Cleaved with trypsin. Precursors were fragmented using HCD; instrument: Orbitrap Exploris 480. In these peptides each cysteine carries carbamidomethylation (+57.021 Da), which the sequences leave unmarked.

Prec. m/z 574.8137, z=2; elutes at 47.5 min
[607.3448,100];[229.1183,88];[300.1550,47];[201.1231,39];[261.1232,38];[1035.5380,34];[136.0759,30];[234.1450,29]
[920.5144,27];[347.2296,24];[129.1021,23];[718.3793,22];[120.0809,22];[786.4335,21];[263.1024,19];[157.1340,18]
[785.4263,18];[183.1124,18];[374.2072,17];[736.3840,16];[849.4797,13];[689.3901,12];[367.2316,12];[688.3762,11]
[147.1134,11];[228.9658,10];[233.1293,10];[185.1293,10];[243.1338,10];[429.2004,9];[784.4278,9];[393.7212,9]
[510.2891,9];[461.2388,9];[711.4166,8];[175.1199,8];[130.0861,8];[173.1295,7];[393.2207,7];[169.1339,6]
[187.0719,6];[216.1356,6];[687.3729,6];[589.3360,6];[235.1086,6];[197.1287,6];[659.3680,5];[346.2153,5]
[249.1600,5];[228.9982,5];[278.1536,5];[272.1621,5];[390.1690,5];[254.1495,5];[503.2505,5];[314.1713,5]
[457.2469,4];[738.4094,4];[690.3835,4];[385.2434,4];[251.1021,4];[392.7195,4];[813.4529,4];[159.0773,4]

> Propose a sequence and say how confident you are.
{"IDALEPYISK": "secure, 99%"}

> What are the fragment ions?
ion	m/z
y1	147.1134
y2	234.1450
y3	347.2296
y4	510.2891
y5	607.3448
y6	736.3840
y7	849.4797
y8	920.5144
y9	1035.5380
b2	229.1183
b3	300.1550
y1-H2O	129.1021
y1-NH3	130.0861
y2-H2O	216.1356
y5-H2O	589.3360
y6-H2O	718.3793
a2	201.1231
a3	272.1621
AL-CO internal	157.1340
DA-CO internal	159.0773
AL internal	185.1293
DA internal	187.0719
PY-CO internal	233.1293
LE internal	243.1338
PY internal	261.1232
ALE internal	314.1713
PYI internal	374.2072
EPY internal	390.1690
DALE internal	429.2004
PYIS internal	461.2388
LEPY internal	503.2505
Imm-Y	136.0759

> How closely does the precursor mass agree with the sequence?
Against the calculated m/z of 574.8135, the error is +0.3 ppm.